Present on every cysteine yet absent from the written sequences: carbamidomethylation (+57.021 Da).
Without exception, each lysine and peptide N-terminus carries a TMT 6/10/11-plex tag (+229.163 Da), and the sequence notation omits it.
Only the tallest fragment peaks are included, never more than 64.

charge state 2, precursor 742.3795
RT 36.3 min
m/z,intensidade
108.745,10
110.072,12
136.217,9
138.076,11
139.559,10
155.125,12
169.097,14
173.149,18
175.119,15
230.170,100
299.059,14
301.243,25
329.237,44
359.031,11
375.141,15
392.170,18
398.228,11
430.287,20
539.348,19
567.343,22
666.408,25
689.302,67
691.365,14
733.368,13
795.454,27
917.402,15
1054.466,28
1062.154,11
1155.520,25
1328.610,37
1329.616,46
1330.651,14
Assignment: VTHVEPAECGR
Posterior probability: 99%
Calculated mass: 1482.7452 Da | Precursor mass error: -0.5 ppm | Matched intensity: 71% | Cleavages seen: 7 of 10 | Taxon: Bos taurus | Order not shown by the fragments: P6-E8, C9-G10
Peak identities:
  175.119 y1 +R
  392.170 y3 +CG
  689.302 y6 +PAE
  917.402 y8 +VE
  1054.466 y9 +H
  1155.520 y10 +T
  329.237 b1 +V
  430.287 b2 +T
  567.343 b3 +H
  666.408 b4 +V
  795.454 b5 +E
  398.228 b5++
  375.141 y3-NH3
  301.243 a1
  539.348 a3
  733.368 precursor-H2O++
  169.097 int. PA
  110.072 Imm-H
  230.170 cleaved tag

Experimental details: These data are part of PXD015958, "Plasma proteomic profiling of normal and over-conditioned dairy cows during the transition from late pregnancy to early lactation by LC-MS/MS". Source species: Bos taurus. The study asks how the plasma proteome of dairy cows changes during the transition from late pregnancy to early lactation, and whether it differs between over-conditioned (high body condition score) and normal cows. Plasma from 5 cows per group at days -49, +7 and +21 relative to calving was measured by TMT 10plex quantitative proteomics, with a pooled internal standard in each plex. Recorded for this sample: strain: Holstein; material: blood plasma. Proteins were proteolysed with trypsin. Instrument of acquisition: Q Exactive Plus.